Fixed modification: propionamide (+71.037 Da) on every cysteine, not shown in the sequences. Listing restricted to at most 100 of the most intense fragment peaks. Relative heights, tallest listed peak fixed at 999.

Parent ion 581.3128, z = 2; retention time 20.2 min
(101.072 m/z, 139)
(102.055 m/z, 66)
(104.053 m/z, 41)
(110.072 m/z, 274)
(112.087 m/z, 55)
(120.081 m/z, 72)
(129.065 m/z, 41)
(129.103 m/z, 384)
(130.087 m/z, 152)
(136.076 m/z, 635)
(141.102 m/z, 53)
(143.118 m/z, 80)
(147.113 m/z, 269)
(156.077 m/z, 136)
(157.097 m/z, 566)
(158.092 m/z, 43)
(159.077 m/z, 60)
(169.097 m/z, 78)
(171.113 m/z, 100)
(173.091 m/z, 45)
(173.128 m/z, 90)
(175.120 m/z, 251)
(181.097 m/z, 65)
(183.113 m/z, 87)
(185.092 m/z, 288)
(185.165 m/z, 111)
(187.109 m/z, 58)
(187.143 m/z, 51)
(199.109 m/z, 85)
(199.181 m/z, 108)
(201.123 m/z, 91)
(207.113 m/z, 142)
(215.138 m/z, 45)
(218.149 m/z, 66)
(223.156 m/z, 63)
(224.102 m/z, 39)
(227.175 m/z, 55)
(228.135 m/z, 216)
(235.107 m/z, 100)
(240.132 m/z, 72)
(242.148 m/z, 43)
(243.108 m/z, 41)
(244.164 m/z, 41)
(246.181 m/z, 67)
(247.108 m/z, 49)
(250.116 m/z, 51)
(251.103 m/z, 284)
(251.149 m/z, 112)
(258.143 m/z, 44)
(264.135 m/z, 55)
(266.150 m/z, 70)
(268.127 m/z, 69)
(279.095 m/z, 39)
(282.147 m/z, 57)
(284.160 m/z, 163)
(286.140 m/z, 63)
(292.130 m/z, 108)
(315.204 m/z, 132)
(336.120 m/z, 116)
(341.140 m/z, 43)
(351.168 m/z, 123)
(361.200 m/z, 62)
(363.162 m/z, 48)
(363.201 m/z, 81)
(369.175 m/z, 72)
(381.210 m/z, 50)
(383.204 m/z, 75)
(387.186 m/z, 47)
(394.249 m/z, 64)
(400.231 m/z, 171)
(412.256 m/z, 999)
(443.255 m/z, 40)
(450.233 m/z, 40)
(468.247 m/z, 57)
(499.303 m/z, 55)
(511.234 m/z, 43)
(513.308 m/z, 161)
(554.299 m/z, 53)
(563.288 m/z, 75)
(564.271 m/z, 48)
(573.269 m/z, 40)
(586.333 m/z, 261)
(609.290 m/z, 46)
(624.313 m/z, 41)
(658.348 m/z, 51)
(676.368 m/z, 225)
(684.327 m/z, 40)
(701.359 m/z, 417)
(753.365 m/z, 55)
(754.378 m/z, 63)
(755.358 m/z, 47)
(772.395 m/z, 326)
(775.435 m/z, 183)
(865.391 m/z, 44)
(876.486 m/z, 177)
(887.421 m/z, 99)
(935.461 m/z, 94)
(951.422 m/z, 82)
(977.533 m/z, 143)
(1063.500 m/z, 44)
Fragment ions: y1 = 147.113 | y2 = 218.149 | y3 = 315.204 | y4 = 412.256 | y5 = 513.308 | y6 = 676.368 | y7 = 775.435 | y8 = 876.486 | y9 = 977.533 | b2 = 185.092 | b3 = 286.140 | b4 = 387.186 | y1-H2O = 129.103 | y1-NH3 = 130.087 | y2-NH3 = 201.123 | y4-H2O = 394.249 | b3-H2O = 268.127 | b4-H2O = 369.175 | b5-H2O = 468.247 | a2 = 157.097 | a3 = 258.143 | int(PPA) = 266.150 | imm(Y) = 136.076
Candidate: SPTTVYTPPAK
Conf.: 99%
Next best: none
Molecular formula: C53H84N12O17
Calculated mass: 1160.6077 Da
Precursor error: +2.8 ppm
Bonds covered: 9 of 10
Precursor neutral mass: 1160.611 Da
Order taken from the database: S1-P2

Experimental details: The proteins underwent trypsin digestion. Which instrument? Q Exactive.